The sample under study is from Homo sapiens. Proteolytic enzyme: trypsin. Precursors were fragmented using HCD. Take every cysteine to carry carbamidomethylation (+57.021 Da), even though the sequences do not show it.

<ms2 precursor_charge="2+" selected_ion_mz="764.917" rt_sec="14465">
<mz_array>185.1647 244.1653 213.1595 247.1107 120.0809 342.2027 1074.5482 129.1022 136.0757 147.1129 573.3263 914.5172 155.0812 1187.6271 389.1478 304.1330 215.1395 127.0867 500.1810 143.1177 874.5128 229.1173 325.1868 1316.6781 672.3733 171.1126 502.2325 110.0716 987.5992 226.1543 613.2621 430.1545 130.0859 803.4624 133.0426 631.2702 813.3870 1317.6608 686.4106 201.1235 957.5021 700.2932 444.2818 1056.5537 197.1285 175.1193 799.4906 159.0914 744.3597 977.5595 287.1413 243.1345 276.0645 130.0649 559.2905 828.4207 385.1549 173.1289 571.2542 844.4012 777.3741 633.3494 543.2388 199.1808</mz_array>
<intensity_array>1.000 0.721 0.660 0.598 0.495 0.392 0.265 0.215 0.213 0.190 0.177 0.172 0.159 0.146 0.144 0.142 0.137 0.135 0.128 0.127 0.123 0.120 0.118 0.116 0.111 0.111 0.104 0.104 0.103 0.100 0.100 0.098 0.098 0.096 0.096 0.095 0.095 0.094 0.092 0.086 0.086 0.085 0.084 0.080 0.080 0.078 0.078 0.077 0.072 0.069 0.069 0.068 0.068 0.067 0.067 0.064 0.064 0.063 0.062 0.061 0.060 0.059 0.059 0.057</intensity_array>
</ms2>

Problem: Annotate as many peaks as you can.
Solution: 147.1129 y1 +K, 244.1653 y2 +P, 444.2818 y4 +SI, 573.3263 y5 +E, 686.4106 y6 +I, 799.4906 y7 +L, 914.5172 y8 +D, 1074.5482 y9 +C, 1187.6271 y10 +L, 1316.6781 y11 +E, 213.1595 b2 +LV, 342.2027 b3 +E, 129.1022 y1-18, 130.0859 y1-17, 226.1543 y2-18, 185.1647 a2, 173.1289 int SI-28, 201.1235 int SI, 215.1395 int EL-28, 229.1173 int VE, 243.1345 int EL, 276.0645 int CD, 389.1478 int LCD, 502.2325 int VELC, 133.0426 imm. C(cam)

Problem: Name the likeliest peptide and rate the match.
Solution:
#1 LVELCDLIESIPK | 99%